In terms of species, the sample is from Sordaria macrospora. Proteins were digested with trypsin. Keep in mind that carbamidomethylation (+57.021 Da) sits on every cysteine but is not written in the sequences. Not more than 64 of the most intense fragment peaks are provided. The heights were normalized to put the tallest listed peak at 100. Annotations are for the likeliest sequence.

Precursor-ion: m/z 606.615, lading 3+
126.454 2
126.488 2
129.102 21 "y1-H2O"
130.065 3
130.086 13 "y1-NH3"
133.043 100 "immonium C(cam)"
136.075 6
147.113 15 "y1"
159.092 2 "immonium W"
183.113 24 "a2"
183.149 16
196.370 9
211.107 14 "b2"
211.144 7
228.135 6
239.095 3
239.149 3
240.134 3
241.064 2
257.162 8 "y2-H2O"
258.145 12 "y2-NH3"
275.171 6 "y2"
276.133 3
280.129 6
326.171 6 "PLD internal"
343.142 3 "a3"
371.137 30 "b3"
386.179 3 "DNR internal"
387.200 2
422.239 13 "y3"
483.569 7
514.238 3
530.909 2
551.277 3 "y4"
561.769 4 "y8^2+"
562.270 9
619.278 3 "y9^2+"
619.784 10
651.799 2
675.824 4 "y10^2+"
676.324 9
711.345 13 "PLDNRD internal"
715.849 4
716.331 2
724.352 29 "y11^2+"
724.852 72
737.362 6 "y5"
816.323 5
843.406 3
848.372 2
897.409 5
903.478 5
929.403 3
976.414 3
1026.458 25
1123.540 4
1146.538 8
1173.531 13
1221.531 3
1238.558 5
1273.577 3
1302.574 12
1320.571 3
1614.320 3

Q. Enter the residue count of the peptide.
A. Residues: 14.

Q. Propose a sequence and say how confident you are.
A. [Gln->pyro-Glu]-QVCPLDNRDWEFQK
Match confidence: confident, 99%